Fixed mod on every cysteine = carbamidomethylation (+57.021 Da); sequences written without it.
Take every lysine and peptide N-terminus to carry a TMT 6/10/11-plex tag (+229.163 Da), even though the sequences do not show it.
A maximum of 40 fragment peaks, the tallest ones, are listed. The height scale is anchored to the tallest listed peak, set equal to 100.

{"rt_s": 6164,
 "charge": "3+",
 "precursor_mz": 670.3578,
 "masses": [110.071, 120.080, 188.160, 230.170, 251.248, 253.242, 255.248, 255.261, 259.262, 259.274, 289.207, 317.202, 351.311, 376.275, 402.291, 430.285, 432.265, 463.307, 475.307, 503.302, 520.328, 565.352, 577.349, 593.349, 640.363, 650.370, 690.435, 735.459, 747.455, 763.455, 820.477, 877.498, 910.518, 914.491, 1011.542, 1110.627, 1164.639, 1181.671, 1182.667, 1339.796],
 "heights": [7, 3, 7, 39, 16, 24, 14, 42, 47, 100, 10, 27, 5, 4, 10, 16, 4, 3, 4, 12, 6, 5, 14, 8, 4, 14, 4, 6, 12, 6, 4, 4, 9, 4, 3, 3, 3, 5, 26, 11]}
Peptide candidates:
  TTAHFPNPPQCAILGR	highly likely
Molecular formula: C86[13C]4H142N25[15N]O24S
Calculated monoisotopic mass: 2008.0516 Da
Mass error: +0.0 ppm
Explained intensity: 15%
Bond coverage: 5 of 15
Annotation: 110.071 [imm H] | 120.080 [imm F] | 230.170 [whole tag] | 432.265 [b2] | 475.307 [a3] | 503.302 [b3] | 640.363 [b4] | 914.491 [y8] | 1011.542 [y9]
Further peaks fit a co-eluting peptide: SLYGLGGSK (2+), giving 376.275 [y1] | 430.285 [b2] | 463.307 [y2] | 520.328 [y3] | 577.349 [y4] | 593.349 [b3] | 650.370 [b4] | 690.435 [y5] | 747.455 [y6] | 763.455 [b5] | 820.477 [b6] | 877.498 [b7] | 910.518 [y7]

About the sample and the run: This one is from Mytilus galloprovincialis. Sample details: material: oocytes; multiplexed conditions: seawater control, DMSO 1.5 M, ethylene glycol 1.5 M, each cryoprotectant with flash freezing or monitored slow freezing; fraction: 7. The protease here was trypsin. Recorded on LTQ Orbitrap Elite.